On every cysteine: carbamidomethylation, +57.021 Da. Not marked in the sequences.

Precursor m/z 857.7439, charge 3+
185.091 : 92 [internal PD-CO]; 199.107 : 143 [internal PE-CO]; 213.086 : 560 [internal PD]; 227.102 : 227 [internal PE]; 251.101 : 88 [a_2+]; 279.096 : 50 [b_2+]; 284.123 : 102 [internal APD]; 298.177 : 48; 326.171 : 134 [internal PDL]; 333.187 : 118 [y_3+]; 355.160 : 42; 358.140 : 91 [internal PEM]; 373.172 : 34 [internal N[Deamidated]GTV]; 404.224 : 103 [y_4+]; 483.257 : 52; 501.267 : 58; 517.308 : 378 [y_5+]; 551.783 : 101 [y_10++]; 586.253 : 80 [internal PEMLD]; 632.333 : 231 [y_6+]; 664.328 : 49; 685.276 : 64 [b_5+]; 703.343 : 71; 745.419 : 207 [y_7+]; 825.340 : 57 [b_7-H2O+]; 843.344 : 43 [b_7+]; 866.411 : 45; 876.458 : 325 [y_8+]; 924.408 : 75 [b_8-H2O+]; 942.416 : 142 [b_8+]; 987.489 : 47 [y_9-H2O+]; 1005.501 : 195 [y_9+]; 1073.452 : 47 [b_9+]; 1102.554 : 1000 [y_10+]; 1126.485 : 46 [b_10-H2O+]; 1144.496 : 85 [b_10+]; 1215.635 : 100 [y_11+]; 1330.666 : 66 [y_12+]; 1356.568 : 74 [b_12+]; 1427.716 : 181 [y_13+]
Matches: {"DYYKN[Deamidated]GTVMAPDLPEMLDLAGTR": "95%"}
Mods: deamidation on N5
Elemental formula: C112H175N27O38S2
Error: +2.6 ppm
Matched intensity: 94%
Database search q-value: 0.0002
Protein: Microtubule-associated protein (MAP2, A0ABI7YUH5)
Position in protein: 961-983
Organism: Felis catus
Neutral mass: 2570.210 Da

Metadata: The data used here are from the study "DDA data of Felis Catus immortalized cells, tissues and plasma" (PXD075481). The sample was sourced from Felis catus. Experimental condition: material: brain tissue; health: healthy. Digestion: trypsin. Recorded with HCD fragmentation (instrument: Q Exactive HF).